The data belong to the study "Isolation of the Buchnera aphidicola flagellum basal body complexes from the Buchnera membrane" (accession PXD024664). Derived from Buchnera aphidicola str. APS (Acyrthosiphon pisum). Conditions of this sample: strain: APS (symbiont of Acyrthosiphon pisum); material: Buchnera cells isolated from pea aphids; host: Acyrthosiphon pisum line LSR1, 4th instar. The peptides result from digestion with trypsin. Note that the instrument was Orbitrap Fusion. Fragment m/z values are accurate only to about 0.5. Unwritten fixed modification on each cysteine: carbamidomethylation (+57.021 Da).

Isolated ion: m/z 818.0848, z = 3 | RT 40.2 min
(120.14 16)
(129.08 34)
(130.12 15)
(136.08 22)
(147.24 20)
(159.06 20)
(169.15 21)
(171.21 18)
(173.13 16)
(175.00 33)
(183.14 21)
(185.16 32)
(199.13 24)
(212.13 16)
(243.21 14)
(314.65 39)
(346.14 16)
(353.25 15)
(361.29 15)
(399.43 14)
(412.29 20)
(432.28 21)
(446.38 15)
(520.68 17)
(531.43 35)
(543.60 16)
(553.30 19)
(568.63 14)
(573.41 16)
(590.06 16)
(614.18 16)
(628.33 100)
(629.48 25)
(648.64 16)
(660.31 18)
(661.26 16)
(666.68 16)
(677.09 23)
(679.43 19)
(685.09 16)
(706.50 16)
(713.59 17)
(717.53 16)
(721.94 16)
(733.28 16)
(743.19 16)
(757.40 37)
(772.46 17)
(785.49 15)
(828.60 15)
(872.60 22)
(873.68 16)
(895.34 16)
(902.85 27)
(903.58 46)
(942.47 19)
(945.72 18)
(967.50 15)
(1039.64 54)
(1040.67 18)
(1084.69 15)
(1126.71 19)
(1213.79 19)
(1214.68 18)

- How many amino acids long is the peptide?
  The peptide has 22 residues.

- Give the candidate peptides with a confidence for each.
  {"KSEELGLDLVEISPNAEPPVCR": 0.99}

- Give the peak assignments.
  - b3^2, 173.13
- y1, 175.00
- b2-17, 199.13
- y5^2, 314.65
- y4, 531.43
- y5, 628.33
- y5 M+1, 629.48
- y12^2, 685.09
- y6 or b7, 757.40
- y7, 828.60
- b8, 872.60
- y8, 942.47
- b9-18, 967.50
- y9, 1039.64
- y9 M+1, 1040.67
- b10, 1084.69
- y10, 1126.71
- b11, 1213.79
- b11 M+1, 1214.68